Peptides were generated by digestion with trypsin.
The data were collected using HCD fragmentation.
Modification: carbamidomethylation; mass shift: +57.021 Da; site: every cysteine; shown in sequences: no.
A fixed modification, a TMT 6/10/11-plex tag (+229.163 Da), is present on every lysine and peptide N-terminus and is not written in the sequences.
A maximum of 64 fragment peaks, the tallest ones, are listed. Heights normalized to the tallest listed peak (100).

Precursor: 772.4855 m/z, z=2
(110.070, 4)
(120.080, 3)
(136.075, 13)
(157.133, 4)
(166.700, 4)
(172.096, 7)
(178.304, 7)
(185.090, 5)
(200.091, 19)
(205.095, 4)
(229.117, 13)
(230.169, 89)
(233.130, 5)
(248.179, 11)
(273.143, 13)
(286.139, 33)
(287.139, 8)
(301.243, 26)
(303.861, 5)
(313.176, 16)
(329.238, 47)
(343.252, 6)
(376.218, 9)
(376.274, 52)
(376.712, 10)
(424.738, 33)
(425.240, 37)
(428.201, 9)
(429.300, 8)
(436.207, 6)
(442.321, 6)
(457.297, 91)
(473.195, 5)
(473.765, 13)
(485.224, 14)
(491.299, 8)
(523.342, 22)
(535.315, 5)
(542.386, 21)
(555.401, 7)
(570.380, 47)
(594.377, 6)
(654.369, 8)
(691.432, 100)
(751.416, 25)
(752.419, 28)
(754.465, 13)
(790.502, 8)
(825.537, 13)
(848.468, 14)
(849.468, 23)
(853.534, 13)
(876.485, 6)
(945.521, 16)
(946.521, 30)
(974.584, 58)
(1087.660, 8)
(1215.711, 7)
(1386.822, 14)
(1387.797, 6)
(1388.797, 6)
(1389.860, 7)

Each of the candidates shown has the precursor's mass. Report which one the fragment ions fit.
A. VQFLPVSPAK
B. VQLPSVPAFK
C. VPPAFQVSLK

Answer B: VQLPSVPAFK.

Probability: 99%
Fragment annotation:
* 376.274 = y1
* 523.342 = y2
* 594.377 = y3
* 691.432 = y4
* 790.502 = y5
* 974.584 = y7
* 1087.660 = y8
* 329.238 = b1
* 457.297 = b2
* 570.380 = b3
* 754.465 = b5
* 853.534 = b6
* 301.243 = a1
* 429.300 = a2
* 542.386 = a3
* 825.537 = a6
* 185.090 = internal PS
* 120.080 = imm. F
* 230.169 = intact tag